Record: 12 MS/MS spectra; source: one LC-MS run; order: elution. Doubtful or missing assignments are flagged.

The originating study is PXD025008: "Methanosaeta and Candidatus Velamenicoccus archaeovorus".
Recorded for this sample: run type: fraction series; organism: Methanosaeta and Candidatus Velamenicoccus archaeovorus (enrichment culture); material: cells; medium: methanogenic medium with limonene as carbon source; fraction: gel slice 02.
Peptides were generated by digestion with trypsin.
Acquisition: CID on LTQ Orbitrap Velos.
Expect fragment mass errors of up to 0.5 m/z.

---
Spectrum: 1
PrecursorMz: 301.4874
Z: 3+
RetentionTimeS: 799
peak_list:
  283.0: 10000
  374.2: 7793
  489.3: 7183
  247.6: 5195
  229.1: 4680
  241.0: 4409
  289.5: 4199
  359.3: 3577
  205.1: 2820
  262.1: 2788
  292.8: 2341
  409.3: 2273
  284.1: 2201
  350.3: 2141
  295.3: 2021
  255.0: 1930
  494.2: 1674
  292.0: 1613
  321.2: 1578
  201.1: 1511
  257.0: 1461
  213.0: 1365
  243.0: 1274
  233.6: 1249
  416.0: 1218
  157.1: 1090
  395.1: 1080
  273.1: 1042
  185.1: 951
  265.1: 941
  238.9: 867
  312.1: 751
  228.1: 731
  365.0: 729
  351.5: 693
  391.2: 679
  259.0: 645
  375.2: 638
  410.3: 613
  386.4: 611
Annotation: 157.1 y1-18, 247.6 b5(2+), 262.1 y2, 312.1 b6-18(2+), 321.2 b6(2+), 391.2 y3-18, 409.3 y3, 410.3 y3 isotope, 494.2 b5
Possible sequences: {"VHAGEFSR": "30%"}

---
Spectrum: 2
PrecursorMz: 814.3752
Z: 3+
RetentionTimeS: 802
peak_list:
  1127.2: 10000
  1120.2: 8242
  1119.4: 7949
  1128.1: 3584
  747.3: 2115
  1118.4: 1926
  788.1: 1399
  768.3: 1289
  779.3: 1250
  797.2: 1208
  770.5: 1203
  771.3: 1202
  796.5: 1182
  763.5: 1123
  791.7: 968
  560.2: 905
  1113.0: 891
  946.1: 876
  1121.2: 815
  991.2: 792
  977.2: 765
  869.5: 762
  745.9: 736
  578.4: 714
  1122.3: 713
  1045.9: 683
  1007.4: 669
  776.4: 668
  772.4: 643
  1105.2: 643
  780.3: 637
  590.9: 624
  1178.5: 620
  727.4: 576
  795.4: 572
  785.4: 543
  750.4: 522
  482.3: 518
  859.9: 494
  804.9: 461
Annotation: nothing assigned
Possible sequences: unassigned

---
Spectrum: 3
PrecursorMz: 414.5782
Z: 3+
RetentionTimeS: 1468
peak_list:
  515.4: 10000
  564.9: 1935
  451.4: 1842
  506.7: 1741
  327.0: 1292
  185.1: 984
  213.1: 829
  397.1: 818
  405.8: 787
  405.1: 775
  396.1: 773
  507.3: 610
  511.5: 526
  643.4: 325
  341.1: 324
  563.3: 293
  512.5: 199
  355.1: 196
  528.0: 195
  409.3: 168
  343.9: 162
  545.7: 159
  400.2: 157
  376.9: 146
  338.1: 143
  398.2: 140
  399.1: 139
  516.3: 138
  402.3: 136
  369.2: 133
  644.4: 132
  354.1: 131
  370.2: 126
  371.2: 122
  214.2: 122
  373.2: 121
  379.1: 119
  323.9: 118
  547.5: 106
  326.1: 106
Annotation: 185.1 a2, 213.1 b2, 341.1 b3, 451.4 y8(2+), 506.7 y9-18(2+) or y9-17(2+), 515.4 y9(2+), 564.9 y10(2+)
Possible sequences: {"IVQGVVIDKDR": "85%"}
Modifications: none
Calculated monoisotopic mass: 1240.7139 Da
Bonds covered: 3 of 10

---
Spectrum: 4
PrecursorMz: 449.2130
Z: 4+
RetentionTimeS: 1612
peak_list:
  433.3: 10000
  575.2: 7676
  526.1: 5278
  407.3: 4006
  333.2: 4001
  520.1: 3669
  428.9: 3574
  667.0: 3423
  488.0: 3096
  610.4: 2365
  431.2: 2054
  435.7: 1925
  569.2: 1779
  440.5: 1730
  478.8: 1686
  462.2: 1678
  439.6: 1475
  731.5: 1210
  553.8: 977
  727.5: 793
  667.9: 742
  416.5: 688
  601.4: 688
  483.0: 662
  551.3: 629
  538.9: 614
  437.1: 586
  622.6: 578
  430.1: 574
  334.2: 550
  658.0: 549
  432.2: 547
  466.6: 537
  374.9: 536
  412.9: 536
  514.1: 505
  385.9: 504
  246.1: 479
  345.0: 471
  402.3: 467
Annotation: 246.1 y2, 333.2 y3, 407.3 b10(3+), 462.2 y4, 488.0 b12(3+), 526.1 y13(3+), 538.9 y9(2+), 575.2 y5 or y14(3+), 610.4 b10(2+), 667.0 b11(2+), 731.5 b12(2+)
Possible sequences: {"AM(ox)ELEKDRDDLESAR": "85%"}
Modifications: oxidation on M2
Calculated monoisotopic mass: 1792.8261 Da
Bonds covered: 6 of 14

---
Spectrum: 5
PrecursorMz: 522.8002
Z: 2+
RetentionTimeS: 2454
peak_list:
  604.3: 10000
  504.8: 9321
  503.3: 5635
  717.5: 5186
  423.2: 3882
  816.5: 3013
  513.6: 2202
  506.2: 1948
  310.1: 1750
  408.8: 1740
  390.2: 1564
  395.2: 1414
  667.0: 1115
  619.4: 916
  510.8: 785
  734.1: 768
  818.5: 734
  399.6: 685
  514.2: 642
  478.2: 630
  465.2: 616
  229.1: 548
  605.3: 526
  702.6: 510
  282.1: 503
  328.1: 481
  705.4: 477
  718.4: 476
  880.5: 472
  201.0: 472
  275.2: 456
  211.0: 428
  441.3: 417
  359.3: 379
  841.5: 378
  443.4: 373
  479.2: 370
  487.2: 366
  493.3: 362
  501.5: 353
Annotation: 229.1 b2, 275.2 y3, 310.1 b3-18, 328.1 b3, 359.3 y7(2+), 390.2 y4, 408.8 y8(2+), 423.2 b4-18, 441.3 b4, 503.3 y5, 513.6 precursor-18(2+), 604.3 y6, 605.3 y6 isotope, 717.5 y7, 718.4 y7 isotope, 816.5 y8, 880.5 b9-18
Possible sequences: {"EVVLTLDGAK": "95%"}
Modifications: none
Calculated monoisotopic mass: 1043.5863 Da
Bonds covered: 6 of 9

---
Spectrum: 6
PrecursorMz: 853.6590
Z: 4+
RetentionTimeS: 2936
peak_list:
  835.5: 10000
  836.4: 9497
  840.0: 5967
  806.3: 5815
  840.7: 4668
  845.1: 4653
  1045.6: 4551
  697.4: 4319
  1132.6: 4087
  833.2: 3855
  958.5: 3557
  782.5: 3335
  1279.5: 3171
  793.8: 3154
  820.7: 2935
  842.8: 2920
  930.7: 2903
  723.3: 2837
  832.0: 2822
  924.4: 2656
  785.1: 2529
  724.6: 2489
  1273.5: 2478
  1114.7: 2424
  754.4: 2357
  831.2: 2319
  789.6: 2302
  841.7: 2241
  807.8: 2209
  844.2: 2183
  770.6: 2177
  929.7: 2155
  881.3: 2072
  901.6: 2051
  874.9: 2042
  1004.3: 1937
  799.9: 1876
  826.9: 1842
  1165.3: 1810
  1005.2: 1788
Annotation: nothing assigned
Possible sequences: unassigned

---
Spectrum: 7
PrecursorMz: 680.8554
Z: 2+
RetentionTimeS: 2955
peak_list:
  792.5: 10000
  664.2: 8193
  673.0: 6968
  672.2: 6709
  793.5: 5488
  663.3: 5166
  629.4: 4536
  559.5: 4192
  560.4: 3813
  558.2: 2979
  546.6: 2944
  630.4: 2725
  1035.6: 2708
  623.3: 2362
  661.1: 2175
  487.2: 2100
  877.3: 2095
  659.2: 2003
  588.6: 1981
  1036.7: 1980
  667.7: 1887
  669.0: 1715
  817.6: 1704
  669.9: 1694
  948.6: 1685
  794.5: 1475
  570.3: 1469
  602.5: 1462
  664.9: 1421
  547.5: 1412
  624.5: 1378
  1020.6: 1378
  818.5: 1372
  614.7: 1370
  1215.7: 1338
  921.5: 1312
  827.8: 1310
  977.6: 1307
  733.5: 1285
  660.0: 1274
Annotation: nothing assigned
Possible sequences: no reliable match

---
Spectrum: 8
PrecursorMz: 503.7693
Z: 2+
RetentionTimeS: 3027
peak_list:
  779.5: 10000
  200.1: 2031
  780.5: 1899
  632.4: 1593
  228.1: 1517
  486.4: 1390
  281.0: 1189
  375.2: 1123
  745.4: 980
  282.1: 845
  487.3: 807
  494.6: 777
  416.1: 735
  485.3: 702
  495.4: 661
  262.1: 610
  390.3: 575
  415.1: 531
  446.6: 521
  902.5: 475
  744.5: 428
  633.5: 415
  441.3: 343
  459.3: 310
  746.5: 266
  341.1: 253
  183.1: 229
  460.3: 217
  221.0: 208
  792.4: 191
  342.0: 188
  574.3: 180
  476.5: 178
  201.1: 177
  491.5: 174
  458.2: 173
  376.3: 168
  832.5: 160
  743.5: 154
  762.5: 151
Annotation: 200.1 a2, 228.1 b2, 262.1 y2, 375.2 y3 or b3, 390.3 y6(2+), 485.3 b4-18, 486.4 b4-17 or y4-18, 632.4 y5, 633.5 y5 isotope, 745.4 b6, 746.5 b6 isotope, 779.5 y6, 780.5 y6 isotope
Possible sequences: {"NIFQELSR": "90%"}
Modifications: none
Calculated monoisotopic mass: 1005.5243 Da
Bonds covered: 3 of 7

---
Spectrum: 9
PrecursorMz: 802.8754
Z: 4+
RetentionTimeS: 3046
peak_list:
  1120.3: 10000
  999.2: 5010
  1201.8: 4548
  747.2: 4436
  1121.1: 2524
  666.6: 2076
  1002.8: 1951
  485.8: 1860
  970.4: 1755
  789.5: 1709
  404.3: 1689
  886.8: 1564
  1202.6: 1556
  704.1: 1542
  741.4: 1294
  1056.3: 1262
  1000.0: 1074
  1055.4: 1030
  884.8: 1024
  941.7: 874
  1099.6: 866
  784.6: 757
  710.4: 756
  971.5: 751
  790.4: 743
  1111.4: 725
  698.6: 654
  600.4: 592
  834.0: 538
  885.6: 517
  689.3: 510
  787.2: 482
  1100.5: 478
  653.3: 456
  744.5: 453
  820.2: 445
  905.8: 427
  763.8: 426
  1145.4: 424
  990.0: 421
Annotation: 404.3 y8(2+), 485.8 y9(2+), 653.3 y6, 666.6 b19(3+), 704.1 b20(3+), 710.4 y7, 747.2 b21(3+), 784.6 b15(2+), 789.5 y8-18, 820.2 b16(2+), 884.8 b17(2+) or y24(3+), 886.8 b25(3+), 941.7 b18(2+), 970.4 y9, 971.5 y9 isotope, 990.0 b19-18(2+), 999.2 b19(2+), 1002.8 b28(3+), 1055.4 b20(2+), 1099.6 y10, 1100.5 y10 isotope, 1120.3 b21(2+), 1201.8 b22(2+)
Possible sequences: {"LDGSIAHQVTHYSGTAENDLEYPGTGYQGK": "99%"}
Modifications: none
Calculated monoisotopic mass: 3207.4745 Da
Bonds covered: 11 of 29

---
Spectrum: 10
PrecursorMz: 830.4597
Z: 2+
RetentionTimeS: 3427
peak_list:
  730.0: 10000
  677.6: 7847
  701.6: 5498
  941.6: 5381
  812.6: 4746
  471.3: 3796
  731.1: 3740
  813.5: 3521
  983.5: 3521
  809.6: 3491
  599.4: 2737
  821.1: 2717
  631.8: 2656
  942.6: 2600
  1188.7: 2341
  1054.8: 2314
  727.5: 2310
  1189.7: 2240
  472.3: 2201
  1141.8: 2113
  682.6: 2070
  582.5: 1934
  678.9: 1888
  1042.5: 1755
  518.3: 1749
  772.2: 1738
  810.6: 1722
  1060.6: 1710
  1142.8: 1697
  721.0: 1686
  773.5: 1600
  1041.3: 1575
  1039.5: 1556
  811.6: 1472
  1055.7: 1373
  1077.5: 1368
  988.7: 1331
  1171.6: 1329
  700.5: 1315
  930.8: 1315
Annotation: nothing assigned
Possible sequences: none found

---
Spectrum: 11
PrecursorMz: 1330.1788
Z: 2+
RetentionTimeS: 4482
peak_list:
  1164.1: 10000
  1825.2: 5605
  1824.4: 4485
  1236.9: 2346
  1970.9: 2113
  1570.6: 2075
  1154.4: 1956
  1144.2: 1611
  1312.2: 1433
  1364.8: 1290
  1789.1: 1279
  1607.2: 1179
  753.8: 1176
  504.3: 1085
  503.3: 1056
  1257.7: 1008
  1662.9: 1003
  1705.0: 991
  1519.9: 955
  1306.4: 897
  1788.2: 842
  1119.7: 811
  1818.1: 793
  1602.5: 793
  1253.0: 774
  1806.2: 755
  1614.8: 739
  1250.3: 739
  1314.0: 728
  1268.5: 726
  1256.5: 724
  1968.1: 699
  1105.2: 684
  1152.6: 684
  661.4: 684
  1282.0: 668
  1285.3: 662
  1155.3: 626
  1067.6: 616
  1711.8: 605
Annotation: nothing assigned
Possible sequences: not identified

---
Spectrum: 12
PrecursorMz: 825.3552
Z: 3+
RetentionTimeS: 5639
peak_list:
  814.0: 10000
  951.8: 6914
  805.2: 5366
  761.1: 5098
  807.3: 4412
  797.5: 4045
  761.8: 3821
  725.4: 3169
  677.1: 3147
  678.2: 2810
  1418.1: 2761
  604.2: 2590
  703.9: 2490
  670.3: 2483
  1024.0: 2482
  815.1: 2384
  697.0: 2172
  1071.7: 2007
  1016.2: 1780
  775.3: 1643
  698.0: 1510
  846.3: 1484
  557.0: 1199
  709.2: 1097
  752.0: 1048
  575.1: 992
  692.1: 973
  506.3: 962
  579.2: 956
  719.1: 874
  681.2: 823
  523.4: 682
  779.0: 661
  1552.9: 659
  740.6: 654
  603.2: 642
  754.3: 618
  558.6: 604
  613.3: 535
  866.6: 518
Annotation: nothing assigned
Possible sequences: unknown